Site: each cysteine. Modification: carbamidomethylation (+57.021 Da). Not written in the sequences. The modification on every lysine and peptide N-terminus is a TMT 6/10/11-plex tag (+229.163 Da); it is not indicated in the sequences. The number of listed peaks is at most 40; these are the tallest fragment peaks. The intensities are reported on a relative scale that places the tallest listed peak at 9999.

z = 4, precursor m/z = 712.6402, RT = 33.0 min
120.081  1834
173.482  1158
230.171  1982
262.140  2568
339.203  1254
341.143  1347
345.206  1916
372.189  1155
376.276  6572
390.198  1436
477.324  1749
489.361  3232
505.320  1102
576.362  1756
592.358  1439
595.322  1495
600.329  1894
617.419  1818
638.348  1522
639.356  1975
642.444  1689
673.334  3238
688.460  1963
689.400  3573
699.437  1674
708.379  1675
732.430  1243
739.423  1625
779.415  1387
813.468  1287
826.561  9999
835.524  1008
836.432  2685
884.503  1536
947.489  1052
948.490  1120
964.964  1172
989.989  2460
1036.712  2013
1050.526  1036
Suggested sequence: LVDAANAM(ox)DQAIITPNEFAQIK
Est. probability: 0.90
Close rivals: none in contention
Formula: C120[13C]8H209N29[15N]2O39S
Explained intensity: 29%
Cleavages seen: 7 of 21
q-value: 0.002
Source protein: YdbS-like PH domain-containing protein (CHLRE_01g025350v5, A0A2K3E6F2)
Position in protein: 159-180
Protein's organism: Chlamydomonas reinhardtii
Observed mass: 2846.532 Da
Residues the ladder does not order: L1-N6, M8-E17
Peak identities: y1 = 376.276, y2 = 489.361, y3 = 617.419, y4 = 688.460, y5 = 835.524, b6 = 813.468, b7 = 884.503, precursor-17^4 = 708.379, PNE internal = 341.143, imm F = 120.081, cleaved tag = 230.171

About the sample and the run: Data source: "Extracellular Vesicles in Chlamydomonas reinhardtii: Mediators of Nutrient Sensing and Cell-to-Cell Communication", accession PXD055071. The biological source of the sample is Chlamydomonas reinhardtii. Sample details: material: extracellular vesicles from culture medium. Proteins were digested with trypsin. Fragmentation: HCD; instrument: Orbitrap Fusion.